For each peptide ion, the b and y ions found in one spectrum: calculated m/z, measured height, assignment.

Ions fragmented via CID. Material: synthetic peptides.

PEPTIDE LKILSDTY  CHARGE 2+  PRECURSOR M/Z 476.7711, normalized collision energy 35
182.081	16	y1
234.681	1	b4^2+
242.186	16	b2
283.129	17	y2
355.270	9	b3
386.234	3	b7^2+
398.156	5	y3
468.354	100	b4
485.188	14	y4
555.386	9	b5
598.272	7	y5
670.413	8	b6
711.356	28	y6
771.461	27	b7
839.451	2	y7

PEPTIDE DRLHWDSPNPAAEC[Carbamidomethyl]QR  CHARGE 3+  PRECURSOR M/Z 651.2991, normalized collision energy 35
261.643	2	b4^2+
272.135	3	b2
303.178	2	y2
332.148	1	y5^2+
354.682	7	b5^2+
385.219	5	b3
412.196	25	b6^2+
416.193	60	y7^2+
455.712	17	b7^2+
463.208	13	y3
473.214	4	y8^2+
504.238	17	b8^2+
522.278	81	b4
561.260	80	b9^2+
565.256	21	y10^2+
592.251	28	y4
609.786	24	b10^2+
622.770	5	y11^2+
645.305	54	b11^2+
663.288	62	y5
680.823	28	b12^2+
708.358	10	b5
715.810	22	y12^2+
734.325	20	y6
745.345	15	b13^2+
784.339	8	y13^2+
823.385	22	b6
825.360	3	b14^2+
831.378	100	y7
840.881	4	y14^2+
889.389	5	b15^2+
910.417	39	b7
945.421	7	y8
1042.474	11	y9
1121.512	25	b9
1129.505	7	y10
1244.532	3	y11

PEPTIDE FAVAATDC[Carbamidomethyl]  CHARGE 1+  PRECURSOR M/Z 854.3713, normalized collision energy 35
294.075	6	y2
318.181	4	b3
389.218	9	b4
395.123	10	y3
460.255	25	b5
466.160	22	y4
537.197	33	y5
561.303	22	b6
636.266	25	y6
676.330	100	b7
707.303	3	y7